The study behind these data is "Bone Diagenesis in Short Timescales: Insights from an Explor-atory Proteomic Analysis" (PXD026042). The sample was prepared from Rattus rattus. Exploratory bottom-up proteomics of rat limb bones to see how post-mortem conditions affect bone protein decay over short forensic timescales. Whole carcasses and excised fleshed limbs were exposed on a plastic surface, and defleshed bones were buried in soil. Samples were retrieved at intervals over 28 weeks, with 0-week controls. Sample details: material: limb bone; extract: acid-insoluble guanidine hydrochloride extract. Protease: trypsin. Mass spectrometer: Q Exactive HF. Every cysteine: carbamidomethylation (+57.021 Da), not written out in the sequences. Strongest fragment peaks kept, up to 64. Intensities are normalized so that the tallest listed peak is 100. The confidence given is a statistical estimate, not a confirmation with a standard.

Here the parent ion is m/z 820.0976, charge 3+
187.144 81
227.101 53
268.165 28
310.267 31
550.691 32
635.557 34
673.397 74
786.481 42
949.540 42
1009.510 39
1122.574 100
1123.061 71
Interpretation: TLPEAQRLPCVEDYLSAILNR 90%
Modifications: only the fixed ones | Mass error: +1.0 ppm | Share of listed intensity explained: 69% | Neutral mass: 2457.271 Da | Order not shown by the fragments: T1-L2, P3-E4, A5-D13, S16-R21
What each peak is:
187.144 81 a2
227.101 53 internal PE
268.165 28 unknown
310.267 31 unknown
550.691 32 unknown
635.557 34 unknown
673.397 74 y6
786.481 42 y7
949.540 42 y8
1009.510 39 y17++
1122.574 100 y19++
1123.061 71 unknown